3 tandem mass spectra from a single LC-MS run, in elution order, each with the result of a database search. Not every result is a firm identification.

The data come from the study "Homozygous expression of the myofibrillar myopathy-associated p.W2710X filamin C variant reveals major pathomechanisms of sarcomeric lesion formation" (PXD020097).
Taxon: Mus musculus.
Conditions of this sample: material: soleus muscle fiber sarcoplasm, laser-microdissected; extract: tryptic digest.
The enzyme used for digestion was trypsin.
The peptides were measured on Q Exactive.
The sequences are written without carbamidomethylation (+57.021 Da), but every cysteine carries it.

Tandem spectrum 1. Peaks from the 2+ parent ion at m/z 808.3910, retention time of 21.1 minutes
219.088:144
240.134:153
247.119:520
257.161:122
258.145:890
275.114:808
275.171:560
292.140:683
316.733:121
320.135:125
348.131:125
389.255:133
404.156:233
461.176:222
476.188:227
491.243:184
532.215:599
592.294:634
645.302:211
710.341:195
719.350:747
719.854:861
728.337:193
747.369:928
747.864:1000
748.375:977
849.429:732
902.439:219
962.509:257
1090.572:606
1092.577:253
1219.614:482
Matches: unidentified

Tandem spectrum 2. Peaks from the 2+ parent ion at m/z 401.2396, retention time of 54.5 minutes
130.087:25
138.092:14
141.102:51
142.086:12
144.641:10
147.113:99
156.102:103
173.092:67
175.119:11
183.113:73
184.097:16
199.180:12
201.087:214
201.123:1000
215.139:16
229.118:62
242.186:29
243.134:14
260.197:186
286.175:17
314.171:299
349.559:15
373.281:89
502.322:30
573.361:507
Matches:
1. DIAEIIK | highly likely, 85%
2. something else | less likely, 15%
Ions assigned: {"130.09": "y1-NH3", "147.11": "y1", "173.09": "int AE-CO", "201.09": "int AE", "201.12": "a2", "215.14": "int EI-CO", "229.12": "b2", "242.19": "y2-H2O", "243.13": "int EI", "260.20": "y2", "314.17": "int IAE", "373.28": "y3", "502.32": "y4", "573.36": "y5"}

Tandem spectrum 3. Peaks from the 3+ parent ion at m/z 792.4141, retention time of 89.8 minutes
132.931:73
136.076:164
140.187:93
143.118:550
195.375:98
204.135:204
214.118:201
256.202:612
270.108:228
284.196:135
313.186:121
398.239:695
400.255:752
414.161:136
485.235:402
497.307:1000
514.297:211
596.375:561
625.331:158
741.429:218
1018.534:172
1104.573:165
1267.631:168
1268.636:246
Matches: no peptide assigned